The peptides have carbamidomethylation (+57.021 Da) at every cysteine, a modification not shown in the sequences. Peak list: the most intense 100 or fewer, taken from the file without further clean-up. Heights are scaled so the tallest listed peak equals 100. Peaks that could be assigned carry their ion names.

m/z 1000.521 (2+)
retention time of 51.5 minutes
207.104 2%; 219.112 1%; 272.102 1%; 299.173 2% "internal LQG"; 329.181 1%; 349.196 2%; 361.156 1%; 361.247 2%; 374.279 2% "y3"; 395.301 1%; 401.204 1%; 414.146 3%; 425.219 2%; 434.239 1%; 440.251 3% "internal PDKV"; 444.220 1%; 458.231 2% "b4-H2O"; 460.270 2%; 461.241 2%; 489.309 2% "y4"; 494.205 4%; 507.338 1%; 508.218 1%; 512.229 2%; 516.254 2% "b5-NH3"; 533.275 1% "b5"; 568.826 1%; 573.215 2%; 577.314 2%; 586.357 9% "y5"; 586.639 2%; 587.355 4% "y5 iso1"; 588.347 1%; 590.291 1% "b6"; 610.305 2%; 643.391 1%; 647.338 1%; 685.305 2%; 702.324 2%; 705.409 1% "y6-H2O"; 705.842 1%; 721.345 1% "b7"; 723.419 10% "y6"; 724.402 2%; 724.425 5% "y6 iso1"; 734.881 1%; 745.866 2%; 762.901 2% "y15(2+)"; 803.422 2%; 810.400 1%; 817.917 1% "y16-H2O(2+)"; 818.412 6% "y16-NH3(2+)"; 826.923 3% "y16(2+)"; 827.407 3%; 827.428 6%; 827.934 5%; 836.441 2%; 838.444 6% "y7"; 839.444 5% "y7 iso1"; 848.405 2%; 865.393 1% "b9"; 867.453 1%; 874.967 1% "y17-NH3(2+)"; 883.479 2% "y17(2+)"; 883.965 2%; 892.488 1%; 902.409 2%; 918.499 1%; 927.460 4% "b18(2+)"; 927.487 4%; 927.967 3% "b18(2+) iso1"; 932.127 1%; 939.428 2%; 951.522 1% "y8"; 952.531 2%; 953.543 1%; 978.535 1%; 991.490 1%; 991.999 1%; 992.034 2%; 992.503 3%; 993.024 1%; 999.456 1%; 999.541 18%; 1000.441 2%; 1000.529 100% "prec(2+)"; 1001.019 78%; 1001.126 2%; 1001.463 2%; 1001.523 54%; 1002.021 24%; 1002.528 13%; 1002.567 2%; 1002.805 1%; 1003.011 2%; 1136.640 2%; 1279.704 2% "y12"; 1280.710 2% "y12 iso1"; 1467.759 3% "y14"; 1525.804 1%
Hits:
1. FSLQGGMGSALLDHPDKVK | 0.50
2. FSIQGGMGSALLDHPDKVK | 0.50
Precursor neutral mass: 1999.027 Da

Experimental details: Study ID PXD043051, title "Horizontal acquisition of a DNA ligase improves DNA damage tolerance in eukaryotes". Sample: Adineta vaga. Experimental condition: material: whole animal soluble protein extract. The sample was digested using trypsin. The peptides were measured on timsTOF Pro.